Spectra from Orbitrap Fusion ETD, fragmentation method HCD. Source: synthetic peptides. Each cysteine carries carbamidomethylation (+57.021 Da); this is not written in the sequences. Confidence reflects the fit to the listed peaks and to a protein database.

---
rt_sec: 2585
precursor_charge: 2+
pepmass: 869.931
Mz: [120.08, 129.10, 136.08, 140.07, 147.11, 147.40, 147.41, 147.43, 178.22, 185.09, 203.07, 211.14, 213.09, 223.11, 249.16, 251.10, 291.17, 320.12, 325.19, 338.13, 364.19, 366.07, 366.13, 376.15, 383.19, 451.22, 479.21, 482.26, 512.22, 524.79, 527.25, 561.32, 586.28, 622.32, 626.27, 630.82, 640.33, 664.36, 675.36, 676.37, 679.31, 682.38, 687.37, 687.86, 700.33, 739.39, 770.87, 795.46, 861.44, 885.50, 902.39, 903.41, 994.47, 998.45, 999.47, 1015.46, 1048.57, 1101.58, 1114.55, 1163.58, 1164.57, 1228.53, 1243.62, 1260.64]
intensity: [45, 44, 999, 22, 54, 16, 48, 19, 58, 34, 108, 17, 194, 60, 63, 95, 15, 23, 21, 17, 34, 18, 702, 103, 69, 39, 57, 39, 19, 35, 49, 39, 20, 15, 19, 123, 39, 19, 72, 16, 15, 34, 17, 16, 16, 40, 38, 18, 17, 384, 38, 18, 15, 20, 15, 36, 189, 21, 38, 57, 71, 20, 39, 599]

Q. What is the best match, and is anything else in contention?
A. SDYLPDYPLNSDLVK
Reliability: confident

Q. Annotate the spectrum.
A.
* 129.10 = y1-H2O
* 136.08 = Imm-Y
* 147.11 = y1
* 185.09 = internal PD-CO
* 203.07 = b2
* 211.14 = internal LP
* 213.09 = internal PD
* 325.19 = internal PLN
* 338.13 = a3
* 366.13 = b3
* 376.15 = internal PDY
* 451.22 = a4
* 479.21 = b4
* 524.79 = y9^2
* 527.25 = internal PLNSD
* 561.32 = y5
* 586.28 = internal PDYPL
* 630.82 = y11^2
* 640.33 = internal PLNSDL
* 675.36 = y6
* 676.37 = y6 M+1
* 687.37 = y12^2
* 687.86 = y12^2 M+1
* 700.33 = internal PDYPLN
* 885.50 = y8
* 1048.57 = y9
* 1243.62 = y11-NH3
* 1260.64 = y11

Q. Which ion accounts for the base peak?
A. The identity of the m/z 136.08 peak is Imm-Y: the immonium ion of tyrosine.